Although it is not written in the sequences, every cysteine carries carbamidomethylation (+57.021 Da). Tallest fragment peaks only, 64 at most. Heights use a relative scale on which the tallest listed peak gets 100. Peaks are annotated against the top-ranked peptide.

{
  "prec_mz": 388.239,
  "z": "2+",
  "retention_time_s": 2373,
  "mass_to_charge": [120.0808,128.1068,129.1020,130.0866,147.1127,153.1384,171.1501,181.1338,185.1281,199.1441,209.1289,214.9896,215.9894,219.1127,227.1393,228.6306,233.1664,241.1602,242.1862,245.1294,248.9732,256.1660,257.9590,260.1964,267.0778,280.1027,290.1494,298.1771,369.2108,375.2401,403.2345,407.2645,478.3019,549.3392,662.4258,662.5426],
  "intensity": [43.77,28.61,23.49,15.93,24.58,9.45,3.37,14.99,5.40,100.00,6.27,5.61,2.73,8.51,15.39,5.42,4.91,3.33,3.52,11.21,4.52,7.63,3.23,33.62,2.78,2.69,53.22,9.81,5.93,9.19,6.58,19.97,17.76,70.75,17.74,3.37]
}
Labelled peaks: 147.1127 y1; 260.1964 y2; 407.2645 y3; 478.3019 y4; 549.3392 y5; 662.4258 y6; 227.1393 b2; 298.1771 b3; 369.2108 b4; 129.1020 y1-H2O; 130.0866 y1-NH3; 242.1862 y2-H2O; 209.1289 b2-H2O; 199.1441 a2; 185.1281 internal LA; 219.1127 internal AF; 256.1660 internal LAA; 290.1494 internal AAF; 403.2345 internal LAAF; 120.0808 imm. F
Peptide: [Acetyl]-ALAAFLK - fairly high, 85%
PTMs: acetylation on the N-terminus
Calculated monoisotopic mass: 774.4640 Da
Share of listed intensity explained: 81%
Cleavages seen: 6 of 6
Organism: Homo sapiens
Residues the ladder does not order: none

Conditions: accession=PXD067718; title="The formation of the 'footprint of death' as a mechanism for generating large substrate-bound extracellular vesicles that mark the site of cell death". Derived from Homo sapiens. Experimental condition: strain: A431; treatment: BH3-mimetic cocktail (ABT-737 plus S63845); dose: 2.5 µM ABT-737, 0.5 µM S63845. Digestion enzyme: trypsin. Measured on Orbitrap Eclipse (HCD).